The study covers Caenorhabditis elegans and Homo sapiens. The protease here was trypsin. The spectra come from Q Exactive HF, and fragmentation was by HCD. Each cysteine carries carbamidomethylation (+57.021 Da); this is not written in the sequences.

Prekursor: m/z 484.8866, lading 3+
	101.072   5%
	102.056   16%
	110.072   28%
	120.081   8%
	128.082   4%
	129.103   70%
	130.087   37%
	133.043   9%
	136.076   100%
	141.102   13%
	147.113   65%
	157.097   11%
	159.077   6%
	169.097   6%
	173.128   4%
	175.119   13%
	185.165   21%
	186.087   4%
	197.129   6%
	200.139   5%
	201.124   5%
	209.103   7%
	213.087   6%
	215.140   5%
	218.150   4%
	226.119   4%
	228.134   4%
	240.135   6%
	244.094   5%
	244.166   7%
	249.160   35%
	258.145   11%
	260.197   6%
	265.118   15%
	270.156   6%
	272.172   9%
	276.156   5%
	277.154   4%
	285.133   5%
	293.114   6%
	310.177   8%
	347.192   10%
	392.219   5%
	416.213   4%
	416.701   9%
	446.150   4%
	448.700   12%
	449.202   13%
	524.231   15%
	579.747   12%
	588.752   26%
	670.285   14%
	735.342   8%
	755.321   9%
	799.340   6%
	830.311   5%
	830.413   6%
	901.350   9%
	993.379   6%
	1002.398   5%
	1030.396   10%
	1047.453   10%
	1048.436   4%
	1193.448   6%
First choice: LYEGCPRDDAEK
Confidence: 99%
Monoisotopic mass: 1451.6351 Da
Precursor mass error: +2.0 ppm
Share of listed intensity explained: 57%
Backbone bonds with an ion: 6 of 11
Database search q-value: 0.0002
Protein match: CUB_2 domain-containing protein (B0024.4, Q17420)
Protein positions: 177-188
Neutral mass: 1451.638 Da
Identified fragments: 102.056 (E immonium), 129.103 (y1-H2O), 130.087 (y1-NH3), 133.043 (C(cam) immonium), 136.076 (Y immonium), 147.113 (y1), 249.160 (a2), 258.145 (y2-H2O), 265.118 (int(YE-CO)), 276.156 (y2), 277.154 (b2), 293.114 (int(YE)), 347.192 (y3), 524.231 (y9 2+), 579.747 (y10-H2O 2+), 588.752 (y10 2+), 670.285 (y11 2+), 1047.453 (y9)